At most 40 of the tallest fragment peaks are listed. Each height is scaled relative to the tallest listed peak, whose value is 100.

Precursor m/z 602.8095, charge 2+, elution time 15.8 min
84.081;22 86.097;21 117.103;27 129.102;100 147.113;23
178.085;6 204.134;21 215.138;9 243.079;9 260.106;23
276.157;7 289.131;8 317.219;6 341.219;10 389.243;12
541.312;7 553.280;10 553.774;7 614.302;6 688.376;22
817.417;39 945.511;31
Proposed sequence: VC[Carbamidomethyl]KEFSHLGK
Certainty: confident
Calculated monoisotopic mass: 1203.6070 Da
Precursor mass error: -2.1 ppm
Share of listed intensity explained: 78%
Backbone bonds with an ion: 8 of 9
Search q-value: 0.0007
Taxon: Homo sapiens
Precursor neutral mass: 1203.604 Da
Order taken from the database: S6-H7
What each peak is:
- 84.081: imm(K-NH3)
- 86.097: imm(L/I)
- 129.102: y1-H2O
- 147.113: y1
- 204.134: y2
- 260.106: b2
- 289.131: internal C[Carbamidomethyl]K
- 317.219: y3
- 541.312: y5
- 553.280: y9++
- 688.376: y6
- 817.417: y7
- 945.511: y8

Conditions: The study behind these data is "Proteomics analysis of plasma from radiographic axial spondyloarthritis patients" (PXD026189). Origin (species): Homo sapiens. The sample: material: depleted plasma; time: baseline; treatment: none (pre-treatment); clinical group: axial spondyloarthritis, responder. The digestion used trypsin. Which instrument? Q Exactive HF.